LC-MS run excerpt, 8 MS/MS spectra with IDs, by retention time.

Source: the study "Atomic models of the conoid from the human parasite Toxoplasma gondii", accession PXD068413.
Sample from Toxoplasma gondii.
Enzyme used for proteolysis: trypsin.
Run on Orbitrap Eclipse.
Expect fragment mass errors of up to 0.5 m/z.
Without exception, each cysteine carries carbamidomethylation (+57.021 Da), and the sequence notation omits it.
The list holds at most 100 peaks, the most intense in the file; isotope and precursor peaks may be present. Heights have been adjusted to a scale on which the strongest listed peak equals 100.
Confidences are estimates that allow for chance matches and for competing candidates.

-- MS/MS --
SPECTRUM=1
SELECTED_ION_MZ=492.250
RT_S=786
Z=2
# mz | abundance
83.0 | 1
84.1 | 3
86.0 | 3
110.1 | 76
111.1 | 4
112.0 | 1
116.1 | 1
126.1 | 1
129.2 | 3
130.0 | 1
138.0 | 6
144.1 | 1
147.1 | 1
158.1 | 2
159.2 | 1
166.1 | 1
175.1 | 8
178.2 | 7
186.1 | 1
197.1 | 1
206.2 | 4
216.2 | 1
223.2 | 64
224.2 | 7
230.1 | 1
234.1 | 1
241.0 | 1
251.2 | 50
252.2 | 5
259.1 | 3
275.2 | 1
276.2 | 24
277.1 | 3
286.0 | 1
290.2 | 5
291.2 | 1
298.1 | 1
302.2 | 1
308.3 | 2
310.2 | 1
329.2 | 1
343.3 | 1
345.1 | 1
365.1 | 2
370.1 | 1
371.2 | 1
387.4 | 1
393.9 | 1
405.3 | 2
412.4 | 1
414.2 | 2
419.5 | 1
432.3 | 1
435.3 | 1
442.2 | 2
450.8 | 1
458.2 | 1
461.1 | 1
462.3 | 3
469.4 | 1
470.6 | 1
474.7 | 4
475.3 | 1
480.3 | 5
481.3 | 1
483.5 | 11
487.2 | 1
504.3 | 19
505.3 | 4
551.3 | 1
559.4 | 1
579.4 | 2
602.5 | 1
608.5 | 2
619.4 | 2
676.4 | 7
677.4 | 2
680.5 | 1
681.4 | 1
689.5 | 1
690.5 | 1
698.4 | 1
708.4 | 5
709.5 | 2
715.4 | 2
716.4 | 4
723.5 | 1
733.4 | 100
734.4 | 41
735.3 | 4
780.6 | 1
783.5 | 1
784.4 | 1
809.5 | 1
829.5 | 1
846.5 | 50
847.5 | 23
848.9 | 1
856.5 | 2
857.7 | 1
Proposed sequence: HLGGDVETR, firm
Labelled peaks: imm. L/I at 86.0 | y1-NH3 at 158.1 | y1 at 175.1 | a2 at 223.2 | b2 at 251.2 | y2-NH3 at 259.1 | y2 at 276.2 | b3-H2O at 290.2 | b5-H2O at 462.3 | b5 at 480.3 | b5 M+1 at 481.3 | parent-H2O^2+ at 483.5 | y4 at 504.3 | y4 M+1 at 505.3 | b6 at 579.4 | y5 at 619.4 | y6 at 676.4 | y6 M+1 at 677.4 | b7 at 708.4 | b7 M+1 at 709.5 | y7-H2O at 715.4 | y7-NH3 at 716.4 | y7 at 733.4 | y7 M+1 at 734.4 | y8 at 846.5 | y8 M+1 at 847.5

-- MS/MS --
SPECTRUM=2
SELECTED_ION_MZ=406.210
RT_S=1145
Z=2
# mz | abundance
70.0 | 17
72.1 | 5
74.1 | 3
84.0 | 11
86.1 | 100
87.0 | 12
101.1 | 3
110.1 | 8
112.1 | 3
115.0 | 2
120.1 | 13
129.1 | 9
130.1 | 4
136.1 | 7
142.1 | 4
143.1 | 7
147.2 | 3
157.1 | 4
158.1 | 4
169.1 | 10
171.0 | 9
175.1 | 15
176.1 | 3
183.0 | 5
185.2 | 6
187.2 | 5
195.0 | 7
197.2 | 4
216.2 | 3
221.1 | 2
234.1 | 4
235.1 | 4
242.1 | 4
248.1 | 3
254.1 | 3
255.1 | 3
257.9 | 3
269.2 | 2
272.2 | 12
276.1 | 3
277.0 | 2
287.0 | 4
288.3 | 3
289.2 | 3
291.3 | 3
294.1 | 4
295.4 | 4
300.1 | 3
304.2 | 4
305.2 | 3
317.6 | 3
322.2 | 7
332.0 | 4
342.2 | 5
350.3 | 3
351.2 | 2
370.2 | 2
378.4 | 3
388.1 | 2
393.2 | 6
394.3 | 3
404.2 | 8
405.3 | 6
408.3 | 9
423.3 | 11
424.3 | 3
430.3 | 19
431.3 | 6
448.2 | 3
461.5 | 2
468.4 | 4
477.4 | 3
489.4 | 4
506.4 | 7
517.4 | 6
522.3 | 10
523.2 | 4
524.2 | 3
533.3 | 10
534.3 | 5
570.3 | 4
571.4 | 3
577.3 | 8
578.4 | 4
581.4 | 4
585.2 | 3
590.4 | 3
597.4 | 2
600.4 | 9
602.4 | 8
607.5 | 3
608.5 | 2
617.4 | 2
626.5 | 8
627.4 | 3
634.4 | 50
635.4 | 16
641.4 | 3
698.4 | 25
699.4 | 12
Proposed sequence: LGAM(ox)TFR, firm
Labelled peaks: imm. F at 120.1 | a2 at 143.1 | b2 at 171.0 | y1 at 175.1 | b3 at 242.1 | y2 at 322.2 | y3 at 423.3 | y3 M+1 at 424.3 | y4 at 570.3 | y5 at 641.4 | y6 at 698.4 | y6 M+1 at 699.4

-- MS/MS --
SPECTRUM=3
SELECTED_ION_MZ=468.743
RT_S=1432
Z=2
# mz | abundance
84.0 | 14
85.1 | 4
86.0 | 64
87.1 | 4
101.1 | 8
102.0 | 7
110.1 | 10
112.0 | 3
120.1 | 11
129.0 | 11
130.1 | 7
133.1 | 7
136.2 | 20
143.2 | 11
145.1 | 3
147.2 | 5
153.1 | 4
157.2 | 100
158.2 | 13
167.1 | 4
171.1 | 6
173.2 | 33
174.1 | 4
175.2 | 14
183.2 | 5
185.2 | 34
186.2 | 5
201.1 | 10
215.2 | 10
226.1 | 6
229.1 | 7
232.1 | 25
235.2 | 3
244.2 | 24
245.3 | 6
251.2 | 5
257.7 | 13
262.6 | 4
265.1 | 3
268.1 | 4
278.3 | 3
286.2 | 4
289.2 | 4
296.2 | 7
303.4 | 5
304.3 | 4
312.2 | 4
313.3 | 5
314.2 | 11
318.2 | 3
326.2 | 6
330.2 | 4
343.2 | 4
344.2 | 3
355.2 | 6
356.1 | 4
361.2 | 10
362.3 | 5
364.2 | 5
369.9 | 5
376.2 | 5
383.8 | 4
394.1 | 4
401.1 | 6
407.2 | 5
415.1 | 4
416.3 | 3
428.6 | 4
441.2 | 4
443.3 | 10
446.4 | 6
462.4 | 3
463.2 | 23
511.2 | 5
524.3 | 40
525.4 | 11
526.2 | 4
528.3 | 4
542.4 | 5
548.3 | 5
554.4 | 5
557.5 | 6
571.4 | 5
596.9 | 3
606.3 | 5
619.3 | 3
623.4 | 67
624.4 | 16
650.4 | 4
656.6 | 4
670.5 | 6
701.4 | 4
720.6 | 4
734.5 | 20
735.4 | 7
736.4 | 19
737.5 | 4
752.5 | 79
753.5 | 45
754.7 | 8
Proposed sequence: AIEVYEGR, firm
Labelled peaks: imm. L/I at 86.0 | imm. Y at 136.2 | a2 or y1-H2O at 157.2 | b2-H2O at 167.1 | y1 at 175.2 | b2 at 185.2 | y2-NH3 at 215.2 | y2 at 232.1 | a3 at 286.2 | b3-H2O at 296.2 | b3 at 314.2 | y3-H2O at 343.2 | y3 at 361.2 | y4 at 524.3 | y4 M+1 at 525.4 | y5-NH3 at 606.3 | y5 at 623.4 | y5 M+1 at 624.4 | y6-H2O or a7 at 734.5 | y6 at 752.5 | y6 M+1 at 753.5

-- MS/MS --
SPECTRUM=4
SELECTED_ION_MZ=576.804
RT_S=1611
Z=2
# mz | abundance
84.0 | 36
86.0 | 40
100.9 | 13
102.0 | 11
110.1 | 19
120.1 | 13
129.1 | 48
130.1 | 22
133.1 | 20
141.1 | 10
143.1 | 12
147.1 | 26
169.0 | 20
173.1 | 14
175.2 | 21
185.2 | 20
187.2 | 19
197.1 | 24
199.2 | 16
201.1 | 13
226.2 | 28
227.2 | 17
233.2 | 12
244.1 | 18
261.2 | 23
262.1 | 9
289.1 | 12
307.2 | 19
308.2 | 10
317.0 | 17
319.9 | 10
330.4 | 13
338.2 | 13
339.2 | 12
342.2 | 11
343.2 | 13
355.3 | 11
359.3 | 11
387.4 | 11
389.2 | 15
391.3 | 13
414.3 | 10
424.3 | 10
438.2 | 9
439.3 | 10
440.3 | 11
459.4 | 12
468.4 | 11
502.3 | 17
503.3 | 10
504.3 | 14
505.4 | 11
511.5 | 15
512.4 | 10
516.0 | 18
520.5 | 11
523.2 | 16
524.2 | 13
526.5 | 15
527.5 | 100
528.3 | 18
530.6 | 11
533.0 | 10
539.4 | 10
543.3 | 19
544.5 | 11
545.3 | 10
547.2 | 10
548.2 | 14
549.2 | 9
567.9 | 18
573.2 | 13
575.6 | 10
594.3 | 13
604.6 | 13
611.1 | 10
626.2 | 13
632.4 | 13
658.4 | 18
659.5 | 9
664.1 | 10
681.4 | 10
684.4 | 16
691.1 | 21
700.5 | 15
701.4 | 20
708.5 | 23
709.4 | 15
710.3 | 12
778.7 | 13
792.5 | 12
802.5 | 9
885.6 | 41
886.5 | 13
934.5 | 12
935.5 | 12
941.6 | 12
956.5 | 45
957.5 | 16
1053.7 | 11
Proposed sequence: VPAGGLDEAAPR, firm
Labelled peaks: imm. L/I at 86.0 | y1 at 175.2 | b2 at 197.1 | b4-H2O at 307.2 | y3 at 343.2 | y4 at 414.3 | y11^2+ at 527.5 | y5 at 543.3 | parent-H2O^2+ at 567.9 | y6 at 658.4 | y6 M+1 at 659.5 | b9-H2O at 792.5 | y9 at 885.6 | y9 M+1 at 886.5 | y10 at 956.5 | y10 M+1 at 957.5 | y11 at 1053.7

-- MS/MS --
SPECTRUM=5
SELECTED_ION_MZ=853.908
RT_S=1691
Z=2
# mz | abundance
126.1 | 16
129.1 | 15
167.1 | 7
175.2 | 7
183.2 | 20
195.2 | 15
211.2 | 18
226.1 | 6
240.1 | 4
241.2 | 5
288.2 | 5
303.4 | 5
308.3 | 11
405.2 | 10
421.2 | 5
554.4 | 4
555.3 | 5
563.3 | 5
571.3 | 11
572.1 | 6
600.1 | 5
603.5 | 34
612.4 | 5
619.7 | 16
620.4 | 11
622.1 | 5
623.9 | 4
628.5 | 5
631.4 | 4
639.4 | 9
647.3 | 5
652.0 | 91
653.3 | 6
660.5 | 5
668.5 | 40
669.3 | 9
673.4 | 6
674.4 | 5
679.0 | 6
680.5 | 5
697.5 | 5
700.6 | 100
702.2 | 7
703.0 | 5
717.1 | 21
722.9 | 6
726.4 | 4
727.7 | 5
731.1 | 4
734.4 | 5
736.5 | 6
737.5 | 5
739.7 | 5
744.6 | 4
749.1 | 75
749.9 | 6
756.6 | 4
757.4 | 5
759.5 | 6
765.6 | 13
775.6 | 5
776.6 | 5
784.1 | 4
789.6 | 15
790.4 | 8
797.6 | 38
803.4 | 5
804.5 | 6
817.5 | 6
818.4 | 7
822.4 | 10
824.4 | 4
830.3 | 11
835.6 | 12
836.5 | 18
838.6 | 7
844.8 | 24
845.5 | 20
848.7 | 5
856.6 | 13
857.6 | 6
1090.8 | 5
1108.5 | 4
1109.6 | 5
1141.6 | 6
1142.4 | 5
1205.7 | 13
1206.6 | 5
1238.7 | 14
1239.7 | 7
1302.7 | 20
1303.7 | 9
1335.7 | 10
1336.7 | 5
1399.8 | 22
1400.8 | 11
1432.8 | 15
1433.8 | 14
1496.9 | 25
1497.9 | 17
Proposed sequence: LPPPPPPEM(ox)SESEGAR, firm
Labelled peaks: y1 at 175.2 | a2 at 183.2 | b2 at 211.2 | y3 at 303.4 | b3 at 308.3 | b4 at 405.2 | y11^2+ at 603.5 | y6-NH3 at 631.4 | y12^2+ at 652.0 | a7 at 668.5 | y13^2+ at 700.6 | y14^2+ at 749.1 | y15^2+ at 797.6 | parent-H2O^2+ at 844.8 | y10 at 1108.5 | y11 at 1205.7 | y11 M+1 at 1206.6 | y12 at 1302.7 | y12 M+1 at 1303.7 | y13 at 1399.8 | y13 M+1 at 1400.8 | y14 at 1496.9 | y14 M+1 at 1497.9

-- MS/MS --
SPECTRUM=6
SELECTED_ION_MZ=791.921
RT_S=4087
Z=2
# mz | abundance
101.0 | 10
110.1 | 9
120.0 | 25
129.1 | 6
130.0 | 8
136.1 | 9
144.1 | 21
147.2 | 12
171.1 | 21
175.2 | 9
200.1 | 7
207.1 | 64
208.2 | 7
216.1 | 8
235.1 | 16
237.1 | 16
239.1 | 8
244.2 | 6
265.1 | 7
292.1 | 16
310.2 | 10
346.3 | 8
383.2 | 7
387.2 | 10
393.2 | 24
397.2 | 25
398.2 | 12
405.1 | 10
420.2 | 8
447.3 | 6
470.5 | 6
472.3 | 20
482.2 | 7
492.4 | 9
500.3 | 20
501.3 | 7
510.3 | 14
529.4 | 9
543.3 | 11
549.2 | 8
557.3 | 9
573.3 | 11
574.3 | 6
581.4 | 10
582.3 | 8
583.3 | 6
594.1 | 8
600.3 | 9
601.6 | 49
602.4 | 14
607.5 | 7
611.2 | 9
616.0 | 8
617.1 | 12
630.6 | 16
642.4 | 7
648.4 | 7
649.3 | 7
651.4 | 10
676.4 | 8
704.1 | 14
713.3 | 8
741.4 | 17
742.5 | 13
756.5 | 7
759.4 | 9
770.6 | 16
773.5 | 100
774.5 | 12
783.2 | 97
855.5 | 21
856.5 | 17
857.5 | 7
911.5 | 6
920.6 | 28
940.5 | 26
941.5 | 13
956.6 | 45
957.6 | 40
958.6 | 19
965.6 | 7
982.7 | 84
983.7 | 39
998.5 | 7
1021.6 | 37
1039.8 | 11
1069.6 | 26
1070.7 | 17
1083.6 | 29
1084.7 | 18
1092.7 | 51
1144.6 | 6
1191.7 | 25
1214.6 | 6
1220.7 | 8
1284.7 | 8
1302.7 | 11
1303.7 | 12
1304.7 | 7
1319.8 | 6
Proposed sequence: SAFGHTPDAVAQLLR, firm
Labelled peaks: imm. H at 110.1 | imm. F at 120.0 | y1 at 175.2 | a5 at 472.3 | b5-H2O at 482.2 | b5 at 500.3 | b5 M+1 at 501.3 | y4 at 529.4 | a6 at 573.3 | y5 at 600.3 | y11^2+ at 611.2 | b13^2+ at 648.4 | y7 at 770.6 | parent-H2O^2+ at 783.2 | y9 at 982.7 | y9 M+1 at 983.7 | y10 at 1083.6 | y10 M+1 at 1084.7 | y11 at 1220.7

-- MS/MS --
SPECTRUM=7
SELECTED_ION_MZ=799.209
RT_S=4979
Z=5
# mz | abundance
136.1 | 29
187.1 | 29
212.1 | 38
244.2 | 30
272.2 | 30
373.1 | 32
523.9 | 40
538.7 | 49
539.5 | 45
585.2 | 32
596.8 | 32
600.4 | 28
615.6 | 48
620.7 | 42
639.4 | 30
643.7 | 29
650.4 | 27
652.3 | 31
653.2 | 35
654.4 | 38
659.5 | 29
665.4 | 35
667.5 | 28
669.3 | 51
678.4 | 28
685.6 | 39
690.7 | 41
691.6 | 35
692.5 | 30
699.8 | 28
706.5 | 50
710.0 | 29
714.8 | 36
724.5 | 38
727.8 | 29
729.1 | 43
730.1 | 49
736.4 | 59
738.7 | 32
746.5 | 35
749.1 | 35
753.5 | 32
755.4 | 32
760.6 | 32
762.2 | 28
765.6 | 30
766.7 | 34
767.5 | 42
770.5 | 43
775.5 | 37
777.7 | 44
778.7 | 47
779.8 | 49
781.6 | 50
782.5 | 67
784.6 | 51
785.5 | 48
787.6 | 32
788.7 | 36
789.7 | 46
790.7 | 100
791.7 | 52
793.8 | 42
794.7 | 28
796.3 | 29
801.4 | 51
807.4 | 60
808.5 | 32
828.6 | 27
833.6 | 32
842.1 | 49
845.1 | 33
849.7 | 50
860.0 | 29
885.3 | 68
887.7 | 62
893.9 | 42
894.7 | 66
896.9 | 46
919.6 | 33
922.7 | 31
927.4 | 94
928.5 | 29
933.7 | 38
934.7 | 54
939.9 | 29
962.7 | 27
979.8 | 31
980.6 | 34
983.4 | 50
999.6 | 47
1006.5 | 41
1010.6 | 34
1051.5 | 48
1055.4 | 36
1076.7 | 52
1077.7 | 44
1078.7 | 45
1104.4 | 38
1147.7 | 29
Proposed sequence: LPHVAPFSAAHAVASDGSAPNAAGLDAYGEAPFYGVLKPR, firm
Labelled peaks: imm. Y at 136.1 | y2 at 272.2 | b12^2+ at 600.4 | b6 at 615.6 | y12^2+ at 667.5 | y8-NH3 or y18^2+ at 962.7 | y8 at 979.8 | b21^2+ at 999.6 | y20^2+ at 1055.4 | y9 at 1076.7 | y9 M+1 at 1077.7 | y10 at 1147.7

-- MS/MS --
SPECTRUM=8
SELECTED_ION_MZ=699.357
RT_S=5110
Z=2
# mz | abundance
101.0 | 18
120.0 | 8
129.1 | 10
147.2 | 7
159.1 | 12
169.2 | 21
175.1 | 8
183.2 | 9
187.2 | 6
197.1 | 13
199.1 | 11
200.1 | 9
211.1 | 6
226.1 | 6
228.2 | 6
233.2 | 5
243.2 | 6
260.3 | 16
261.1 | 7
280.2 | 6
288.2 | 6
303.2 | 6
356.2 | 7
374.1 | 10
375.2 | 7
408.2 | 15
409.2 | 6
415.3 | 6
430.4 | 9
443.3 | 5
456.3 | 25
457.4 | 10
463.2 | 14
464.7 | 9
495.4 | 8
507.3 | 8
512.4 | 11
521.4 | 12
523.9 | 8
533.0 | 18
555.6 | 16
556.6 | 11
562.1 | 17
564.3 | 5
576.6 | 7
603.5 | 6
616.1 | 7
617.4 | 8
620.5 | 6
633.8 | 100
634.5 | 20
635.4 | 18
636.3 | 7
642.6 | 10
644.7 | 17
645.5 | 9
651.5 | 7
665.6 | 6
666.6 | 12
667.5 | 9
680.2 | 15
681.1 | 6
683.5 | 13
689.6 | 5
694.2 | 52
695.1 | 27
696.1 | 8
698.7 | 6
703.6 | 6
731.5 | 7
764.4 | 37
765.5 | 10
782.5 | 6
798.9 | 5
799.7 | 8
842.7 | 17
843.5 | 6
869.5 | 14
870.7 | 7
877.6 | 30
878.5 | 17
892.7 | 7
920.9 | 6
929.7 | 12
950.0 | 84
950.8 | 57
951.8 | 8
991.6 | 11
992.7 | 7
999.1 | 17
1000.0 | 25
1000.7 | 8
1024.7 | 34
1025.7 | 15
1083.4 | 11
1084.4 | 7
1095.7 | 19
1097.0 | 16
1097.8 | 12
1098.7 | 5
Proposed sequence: SSQAFIEAFLER, good
Labelled peaks: imm. F at 120.0 | a2 at 147.2 | b2 or y1 at 175.1 | b3 at 303.2 | b4-H2O at 356.2 | b5 at 521.4 | y4 at 564.3 | b6 at 634.5 | y6 at 764.4 | y6 M+1 at 765.5 | y7 at 877.6 | y7 M+1 at 878.5 | y8 at 1024.7 | y8 M+1 at 1025.7 | y9 at 1095.7